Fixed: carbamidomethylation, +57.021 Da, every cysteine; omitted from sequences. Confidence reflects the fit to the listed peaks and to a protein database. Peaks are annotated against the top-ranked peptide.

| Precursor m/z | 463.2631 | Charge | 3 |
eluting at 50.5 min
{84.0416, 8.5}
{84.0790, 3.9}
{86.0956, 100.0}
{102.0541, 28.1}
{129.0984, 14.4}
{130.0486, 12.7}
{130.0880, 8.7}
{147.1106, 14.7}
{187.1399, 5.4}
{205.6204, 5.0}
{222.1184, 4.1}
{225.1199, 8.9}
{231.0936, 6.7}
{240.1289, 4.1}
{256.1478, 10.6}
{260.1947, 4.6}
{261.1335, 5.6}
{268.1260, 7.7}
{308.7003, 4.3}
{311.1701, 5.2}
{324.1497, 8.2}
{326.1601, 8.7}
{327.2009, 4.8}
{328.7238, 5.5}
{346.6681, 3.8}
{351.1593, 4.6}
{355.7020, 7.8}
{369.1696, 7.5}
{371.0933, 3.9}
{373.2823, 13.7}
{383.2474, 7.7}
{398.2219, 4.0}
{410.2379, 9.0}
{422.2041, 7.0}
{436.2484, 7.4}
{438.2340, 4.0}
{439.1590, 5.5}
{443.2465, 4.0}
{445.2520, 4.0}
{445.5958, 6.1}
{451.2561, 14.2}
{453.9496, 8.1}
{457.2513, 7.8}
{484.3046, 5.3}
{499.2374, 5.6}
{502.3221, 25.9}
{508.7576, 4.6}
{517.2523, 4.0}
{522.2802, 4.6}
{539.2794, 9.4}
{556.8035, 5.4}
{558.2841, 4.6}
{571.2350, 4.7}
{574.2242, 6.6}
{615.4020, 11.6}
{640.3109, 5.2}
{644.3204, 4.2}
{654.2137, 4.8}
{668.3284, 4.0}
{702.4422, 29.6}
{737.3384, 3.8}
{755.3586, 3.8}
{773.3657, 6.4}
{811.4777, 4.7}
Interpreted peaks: 147.1106: y1 | 502.3221: y4 | 615.4020: y5 | 644.3204: b6 | 773.3657: b7 | 130.0880: y1-NH3 | 484.3046: y4-H2O | 410.2379: b4-H2O | 755.3586: b7-H2O | 457.2513: prec-H2O+++ | 84.0790: immonium K-NH3 | 86.0956: immonium L/I | 102.0541: immonium E
Peptide candidates: {"[Carbamyl]-LASLSEELLIEK": "toss-up, 40%"}
Neutral mass: 1386.767 Da

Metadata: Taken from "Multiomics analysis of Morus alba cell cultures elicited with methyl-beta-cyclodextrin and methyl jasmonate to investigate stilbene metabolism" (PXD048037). Taxonomy: Morus alba. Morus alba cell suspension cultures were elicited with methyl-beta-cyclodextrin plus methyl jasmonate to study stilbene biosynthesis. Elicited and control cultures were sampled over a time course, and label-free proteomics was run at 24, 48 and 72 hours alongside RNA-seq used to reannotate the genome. The sample: material: suspension culture cells; extract: total protein, phenol extraction, tryptic digest; time: 72 h. Proteins were proteolysed with trypsin. Data were collected with CID fragmentation on 6550 iFunnel Q-TOF LC/MS.